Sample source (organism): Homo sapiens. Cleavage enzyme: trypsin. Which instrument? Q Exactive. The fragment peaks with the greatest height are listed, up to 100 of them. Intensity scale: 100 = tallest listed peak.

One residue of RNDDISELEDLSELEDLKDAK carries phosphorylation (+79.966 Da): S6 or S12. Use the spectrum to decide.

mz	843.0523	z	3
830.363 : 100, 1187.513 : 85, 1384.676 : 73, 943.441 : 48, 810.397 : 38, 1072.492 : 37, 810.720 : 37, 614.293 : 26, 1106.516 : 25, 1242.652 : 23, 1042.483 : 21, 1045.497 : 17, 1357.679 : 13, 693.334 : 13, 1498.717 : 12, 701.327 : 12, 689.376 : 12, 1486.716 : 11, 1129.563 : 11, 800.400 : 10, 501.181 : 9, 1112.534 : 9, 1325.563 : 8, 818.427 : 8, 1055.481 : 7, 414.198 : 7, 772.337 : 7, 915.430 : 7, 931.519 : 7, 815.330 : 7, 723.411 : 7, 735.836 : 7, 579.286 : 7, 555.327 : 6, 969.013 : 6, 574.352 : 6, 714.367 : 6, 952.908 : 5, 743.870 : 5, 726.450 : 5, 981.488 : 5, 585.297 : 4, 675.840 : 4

The assignment to S12 agrees with b7 at 830.363, b8 at 943.441 and b10 at 1187.513, while the assignment to S6 does not. The residue carrying it is S12: RNDDISELEDLS[Phospho]ELEDLKDAK.

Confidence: 0.99
Fragment assignments: 830.363 b7, 1187.513 b10, 943.441 b8, 810.397 precursor-H3PO4^3, 1072.492 b9, 614.293 b5, 1106.516 b19-H3PO4^2, 1242.652 y11-H3PO4, 1357.679 y12-H3PO4, 701.327 b6, 689.376 y6, 1486.716 y13-H3PO4, 1129.563 y10-H3PO4, 800.400 y7-H2O, 818.427 y7, 1055.481 b9-NH3, 931.519 y8, 574.352 y5, 743.870 y13-H3PO4^2